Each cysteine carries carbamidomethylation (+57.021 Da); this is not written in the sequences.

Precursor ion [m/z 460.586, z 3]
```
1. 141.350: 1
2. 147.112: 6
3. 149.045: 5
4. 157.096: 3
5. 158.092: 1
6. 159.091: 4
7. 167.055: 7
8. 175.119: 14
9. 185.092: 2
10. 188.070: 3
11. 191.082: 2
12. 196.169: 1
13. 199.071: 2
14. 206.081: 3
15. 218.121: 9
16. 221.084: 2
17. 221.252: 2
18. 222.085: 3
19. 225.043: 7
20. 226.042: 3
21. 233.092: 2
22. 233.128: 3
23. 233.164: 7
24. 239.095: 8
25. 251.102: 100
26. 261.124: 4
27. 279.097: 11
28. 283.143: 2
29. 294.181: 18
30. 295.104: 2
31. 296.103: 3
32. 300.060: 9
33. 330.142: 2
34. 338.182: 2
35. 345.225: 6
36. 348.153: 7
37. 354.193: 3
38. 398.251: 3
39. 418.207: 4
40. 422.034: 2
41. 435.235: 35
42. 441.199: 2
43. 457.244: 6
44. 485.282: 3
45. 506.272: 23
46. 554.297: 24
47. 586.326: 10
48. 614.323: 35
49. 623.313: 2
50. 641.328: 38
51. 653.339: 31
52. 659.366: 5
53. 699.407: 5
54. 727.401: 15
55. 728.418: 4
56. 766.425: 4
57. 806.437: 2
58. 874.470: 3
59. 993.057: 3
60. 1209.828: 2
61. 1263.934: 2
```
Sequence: RIQSELFAPYR
Probability correct: 99%
Close rivals: none close
Modifications: none; Calculated mass: 1378.7357 Da; Bond coverage: 8 of 10; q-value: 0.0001; From protein: WD_REPEATS_REGION domain-containing protein (CELE_Y45F10D.7, O62477); Residues: 3-13; Order taken from the database: R1-Q3
Ion assignments: y_1+ at 175.119 | y_2+ at 338.182 | y_3+ at 435.235 | y_3++ at 218.121 | y_4+ at 506.272 | y_5+ at 653.339 | y_6+ at 766.425 | b_3+ at 398.251 | b_4+ at 485.282 | b_5+ at 614.323 | b_7+ at 874.470 | y_1-NH3+ at 158.092 | y_3-NH3+ at 418.207 | a_5+ at 586.326

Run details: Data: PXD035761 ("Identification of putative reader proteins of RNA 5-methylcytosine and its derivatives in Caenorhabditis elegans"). The sample analysed here came from Caenorhabditis elegans. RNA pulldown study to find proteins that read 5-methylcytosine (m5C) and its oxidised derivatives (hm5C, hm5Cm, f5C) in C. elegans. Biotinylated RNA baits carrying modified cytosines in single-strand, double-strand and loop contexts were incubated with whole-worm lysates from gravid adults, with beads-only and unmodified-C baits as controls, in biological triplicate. Sample details: material: whole worm lysate, RNA bait pulldown; time: gravid adult; medium: NGM plates with E. coli HB101. Digestion enzyme: trypsin. Which instrument? Q Exactive. Fragment peaks have been charge-reduced to 1+ wherever their charge could be determined.